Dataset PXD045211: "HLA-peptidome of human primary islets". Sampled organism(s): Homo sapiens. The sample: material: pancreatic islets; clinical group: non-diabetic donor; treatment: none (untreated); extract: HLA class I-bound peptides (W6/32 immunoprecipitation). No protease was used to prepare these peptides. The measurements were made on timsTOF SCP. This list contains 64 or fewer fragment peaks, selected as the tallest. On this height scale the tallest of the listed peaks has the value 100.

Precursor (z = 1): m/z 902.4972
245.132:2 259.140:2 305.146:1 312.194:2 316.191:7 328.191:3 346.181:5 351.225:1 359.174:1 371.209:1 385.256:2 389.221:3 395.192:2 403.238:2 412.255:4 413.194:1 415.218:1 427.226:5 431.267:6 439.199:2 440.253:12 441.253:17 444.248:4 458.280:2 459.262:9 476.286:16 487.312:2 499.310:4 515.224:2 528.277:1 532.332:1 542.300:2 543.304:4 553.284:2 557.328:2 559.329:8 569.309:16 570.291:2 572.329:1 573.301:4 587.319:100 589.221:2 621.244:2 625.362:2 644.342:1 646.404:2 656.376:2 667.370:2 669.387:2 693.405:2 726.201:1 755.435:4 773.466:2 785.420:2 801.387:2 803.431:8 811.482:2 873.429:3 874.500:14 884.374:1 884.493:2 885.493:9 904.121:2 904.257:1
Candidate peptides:
  FPTLQPTV (prob. 99%)
Mods: none
Formula: C43H67N9O12
Precursor error: -1.1 ppm
From protein: Lethal(2) giant larvae protein homolog 1 (LLGL1, Q15334)
Organism: Homo sapiens
Annotation:
316.191  y(3)+
444.248  y(4)+
557.328  y(5)+
755.435  y(7)+
245.132  b(2)+
346.181  b(3)+
459.262  b(4)+
587.319  b(5)+
785.420  b(7)+
427.226  y(4)-NH3+
441.253  b(4)-H2O+
569.309  b(5)-H2O+
570.291  b(5)-NH3+
667.370  b(6)-NH3+
431.267  a(4)+
559.329  a(5)+
884.493  p-H2O+
885.493  p-NH3+
312.194  internal PTL
440.253  internal PTLQ